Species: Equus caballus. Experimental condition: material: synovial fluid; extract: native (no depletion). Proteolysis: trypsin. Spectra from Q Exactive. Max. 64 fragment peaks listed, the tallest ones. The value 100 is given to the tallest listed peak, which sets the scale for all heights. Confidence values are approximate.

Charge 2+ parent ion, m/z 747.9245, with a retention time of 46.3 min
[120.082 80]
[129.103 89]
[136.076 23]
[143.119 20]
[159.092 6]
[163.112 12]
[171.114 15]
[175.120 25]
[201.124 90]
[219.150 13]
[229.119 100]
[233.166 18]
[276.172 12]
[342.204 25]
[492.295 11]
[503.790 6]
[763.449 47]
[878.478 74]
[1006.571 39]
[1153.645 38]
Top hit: DLLFKDSALGFLR
Confidence in the match: 0.99
Calculated monoisotopic mass: 1493.8242 Da; Bonds covered: 7 of 12; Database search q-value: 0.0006; Order taken from the database: D1-L2, S7-L9, G10-L12
Annotation: {"imm. F": 120.08, "int LG-CO": 143.12, "int LG": 171.11, "y1": 175.12, "a2": 201.12, "b2": 229.12, "int FK": 276.17, "b3": 342.20, "y4": 492.30, "y9^2": 503.79, "y7": 763.45, "y8": 878.48, "y9": 1006.57, "y10": 1153.65}